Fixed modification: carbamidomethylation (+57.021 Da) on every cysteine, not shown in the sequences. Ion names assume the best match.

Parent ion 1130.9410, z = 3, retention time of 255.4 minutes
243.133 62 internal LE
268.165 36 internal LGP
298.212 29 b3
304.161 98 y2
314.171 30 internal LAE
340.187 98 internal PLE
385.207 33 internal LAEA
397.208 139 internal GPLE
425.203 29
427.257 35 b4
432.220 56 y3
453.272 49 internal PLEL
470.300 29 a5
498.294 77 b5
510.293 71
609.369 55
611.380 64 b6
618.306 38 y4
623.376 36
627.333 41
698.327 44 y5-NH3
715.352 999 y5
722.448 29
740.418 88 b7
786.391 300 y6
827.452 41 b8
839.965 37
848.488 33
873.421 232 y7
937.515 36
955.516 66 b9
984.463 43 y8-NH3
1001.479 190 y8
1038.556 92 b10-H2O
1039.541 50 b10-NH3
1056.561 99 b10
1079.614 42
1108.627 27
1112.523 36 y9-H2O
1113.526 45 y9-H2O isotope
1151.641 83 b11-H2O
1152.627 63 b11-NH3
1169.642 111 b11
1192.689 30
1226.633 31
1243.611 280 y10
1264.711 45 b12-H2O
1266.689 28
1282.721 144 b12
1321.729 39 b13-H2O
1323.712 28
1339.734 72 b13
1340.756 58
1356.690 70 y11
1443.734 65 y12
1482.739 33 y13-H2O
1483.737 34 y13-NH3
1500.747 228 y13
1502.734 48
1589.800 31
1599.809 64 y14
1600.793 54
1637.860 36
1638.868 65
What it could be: {"LLAEALESQTLLGPLELVGSLLEQSAPWQER": "confident"}
PTMs: none; Molecular formula: C152H248N38O49; Calculated monoisotopic mass: 3389.8082 Da; Precursor error: -2.1 ppm; Explained intensity: 84%; Protein match: Gasdermin-D (GSDMD, P57764); Position in protein: 388-418; Taxon: Homo sapiens; Measured neutral mass: 3389.801 Da; Order taken from the database: L1-A3, P14-L17, L22-E23, E30-R31

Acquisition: Biological source: Homo sapiens. Sample conditions: material: high-grade serous ovarian tumour tissue; clinical group: high-grade serous ovarian cancer. Protein digestion was performed with trypsin. Precursor fragmentation: HCD.